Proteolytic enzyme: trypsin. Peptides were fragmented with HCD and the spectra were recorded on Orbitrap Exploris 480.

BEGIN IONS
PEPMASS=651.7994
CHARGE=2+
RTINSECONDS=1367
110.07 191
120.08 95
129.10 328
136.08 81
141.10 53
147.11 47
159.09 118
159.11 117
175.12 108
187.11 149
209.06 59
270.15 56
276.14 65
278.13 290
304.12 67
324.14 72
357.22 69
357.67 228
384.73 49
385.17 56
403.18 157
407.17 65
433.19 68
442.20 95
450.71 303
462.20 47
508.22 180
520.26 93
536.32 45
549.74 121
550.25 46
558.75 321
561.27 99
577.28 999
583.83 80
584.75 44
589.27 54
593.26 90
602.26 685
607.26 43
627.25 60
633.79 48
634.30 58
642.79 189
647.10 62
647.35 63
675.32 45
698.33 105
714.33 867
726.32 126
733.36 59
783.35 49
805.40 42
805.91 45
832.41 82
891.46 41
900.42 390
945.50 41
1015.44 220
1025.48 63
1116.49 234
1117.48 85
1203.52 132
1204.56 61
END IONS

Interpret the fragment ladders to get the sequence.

Precursor: m/z 651.7994; charge: 2+; neutral mass: 1301.584 Da.

y series from the C-terminal end, starting value H2O + H+ (19.018):
y1 175.12: +156.10 = R
y2 278.13: +103.01 = C
y3 407.17: +129.04 = E
y4 520.26: +113.09 = L/I
y5 577.28: +57.02 = G
y6 714.33: +137.05 = H
y7 900.42: +186.09 = W
y8 1015.44: +115.02 = D
y9 1116.49: +101.05 = T
y10 1203.52: +87.03 = S
Whole peptide (MH+) minus the last y ion: 99.07 = V

b series, reading in from the N-terminus, initial value a proton (1.007):
b2 187.11: +186.10 = tentatively S + V, order unknown
b4 403.18: +216.07 = tentatively D + T, or E + S, order unknown
b5 589.27: +186.09 = W
b6 726.32: +137.05 = H
b7 783.35: +57.03 = G
b9 1025.48: +242.13 = tentatively E + L/I, or K + N, order unknown
End of the b ladder to MH+ - H2O: 259.10 = tentatively C + R, or M + Q, order unknown

The matching peptide is VSTDWHGLECR; 1301.582 Da is its calculated mass. Caveat: nothing in these steps tells L from I.

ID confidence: 0.99
Peak labels:
ion	m/z
immonium H	110.07
immonium W	159.09
a2	159.11
y1	175.12
b2	187.11
b3-H2O	270.15
y2	278.13
int STD	304.12
int WH	324.14
y6^2	357.67
b4-H2O	385.17
b4	403.18
y3	407.17
y7-NH3^2	442.20
y7^2	450.71
y8^2	508.22
y4	520.26
y9-H2O^2	549.74
y9^2	558.75
a5	561.27
y5	577.28
b5	589.27
y10-H2O^2	593.26
y10^2	602.26
prec-H2O^2	642.79
a6	698.33
y6	714.33
b6	726.32
b7	783.35
y7	900.42
y8	1015.44
b9	1025.48
y9	1116.49
y10	1203.52